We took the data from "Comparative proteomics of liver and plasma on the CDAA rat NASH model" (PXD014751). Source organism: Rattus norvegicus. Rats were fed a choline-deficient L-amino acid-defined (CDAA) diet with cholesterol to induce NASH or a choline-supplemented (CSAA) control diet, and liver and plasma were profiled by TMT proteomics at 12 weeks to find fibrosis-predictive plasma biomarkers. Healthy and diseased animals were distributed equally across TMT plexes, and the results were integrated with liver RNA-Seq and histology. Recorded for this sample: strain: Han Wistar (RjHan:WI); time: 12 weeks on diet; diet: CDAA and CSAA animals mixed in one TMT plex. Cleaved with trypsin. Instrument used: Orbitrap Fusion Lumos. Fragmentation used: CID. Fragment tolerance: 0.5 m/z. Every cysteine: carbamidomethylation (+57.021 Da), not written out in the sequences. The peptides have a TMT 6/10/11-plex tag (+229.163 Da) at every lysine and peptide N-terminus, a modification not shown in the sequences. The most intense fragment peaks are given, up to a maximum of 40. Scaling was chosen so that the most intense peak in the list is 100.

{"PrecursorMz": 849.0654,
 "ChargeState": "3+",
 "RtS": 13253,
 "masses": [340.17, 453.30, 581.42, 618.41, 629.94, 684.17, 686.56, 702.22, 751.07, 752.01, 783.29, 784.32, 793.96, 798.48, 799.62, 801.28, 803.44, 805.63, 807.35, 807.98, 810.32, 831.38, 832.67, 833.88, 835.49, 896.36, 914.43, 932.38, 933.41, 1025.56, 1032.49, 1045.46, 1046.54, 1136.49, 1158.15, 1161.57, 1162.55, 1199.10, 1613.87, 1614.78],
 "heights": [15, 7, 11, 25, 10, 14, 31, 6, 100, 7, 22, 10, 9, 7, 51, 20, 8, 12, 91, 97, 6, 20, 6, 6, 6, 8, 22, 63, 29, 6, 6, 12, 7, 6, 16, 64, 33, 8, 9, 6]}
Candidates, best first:
  VTEDENDEPIEIPSEDDGTVL [high]
Modifications: only the fixed ones
Calculated monoisotopic mass: 2544.1806 Da
Mass error: -2.4 ppm
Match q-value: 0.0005
Protein: TAR DNA-binding protein 43 (Tardbp, A0A8I6GLU8)
Precursor neutral mass: 2544.174 Da
Peptide ends: one end was not made by the enzyme
Identified fragments: 835.49 = y8+ | 932.38 = y9+ | 1045.46 = y10+ | 803.44 = b5+ | 1032.49 = b7+ | 1161.57 = b8+ | 581.42 = b8++ | 629.94 = b9++ | 686.56 = b10++ | 751.07 = b11++ | 1613.87 = b12+ | 807.35 = b12++ | 1158.15 = b19++ | 914.43 = y9-H2O+ | 684.17 = y13-H2O++ | 798.48 = b12-H2O++ | 933.41 = y9+ M+1 | 1046.54 = y10+ M+1 | 1162.55 = b8+ M+1 | 1614.78 = b12+ M+1